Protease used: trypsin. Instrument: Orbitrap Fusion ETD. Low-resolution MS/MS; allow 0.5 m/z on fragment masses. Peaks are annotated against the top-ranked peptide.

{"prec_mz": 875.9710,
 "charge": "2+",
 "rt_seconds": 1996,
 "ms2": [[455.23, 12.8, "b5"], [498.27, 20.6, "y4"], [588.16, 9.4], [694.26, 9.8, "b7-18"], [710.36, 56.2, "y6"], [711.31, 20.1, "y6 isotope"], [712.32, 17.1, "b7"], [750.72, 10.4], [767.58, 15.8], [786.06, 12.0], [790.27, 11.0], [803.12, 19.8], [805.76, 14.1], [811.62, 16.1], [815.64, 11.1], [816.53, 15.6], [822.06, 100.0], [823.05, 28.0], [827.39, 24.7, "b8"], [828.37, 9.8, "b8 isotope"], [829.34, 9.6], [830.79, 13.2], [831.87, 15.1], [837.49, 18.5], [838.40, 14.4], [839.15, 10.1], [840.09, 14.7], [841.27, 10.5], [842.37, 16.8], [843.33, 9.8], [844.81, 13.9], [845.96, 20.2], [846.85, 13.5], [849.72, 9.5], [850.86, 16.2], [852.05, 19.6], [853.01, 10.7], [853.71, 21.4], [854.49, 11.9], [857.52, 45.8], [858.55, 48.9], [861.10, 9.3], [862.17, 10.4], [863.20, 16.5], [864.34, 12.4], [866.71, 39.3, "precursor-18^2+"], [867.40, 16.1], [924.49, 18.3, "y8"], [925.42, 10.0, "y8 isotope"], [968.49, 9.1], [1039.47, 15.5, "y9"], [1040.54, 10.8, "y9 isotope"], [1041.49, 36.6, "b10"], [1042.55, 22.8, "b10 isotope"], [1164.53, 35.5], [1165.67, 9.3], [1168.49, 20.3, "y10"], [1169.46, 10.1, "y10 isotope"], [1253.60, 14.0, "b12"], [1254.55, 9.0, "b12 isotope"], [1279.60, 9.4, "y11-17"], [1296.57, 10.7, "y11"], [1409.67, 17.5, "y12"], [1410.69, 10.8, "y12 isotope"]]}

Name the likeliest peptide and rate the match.
GGKVLQEDTLPDLHTK
Conf.: 0.99

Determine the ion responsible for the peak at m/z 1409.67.
m/z 1409.67 is y12: the last 12 residues (LQEDTLPDLHTK), charge 1+.

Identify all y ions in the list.
y4, y6, y8, y9, y10, y11 and y12.

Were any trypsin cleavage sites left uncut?
Cleavage did not occur after K3; the total is 1.

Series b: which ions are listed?
b5, b7, b8, b10 and b12.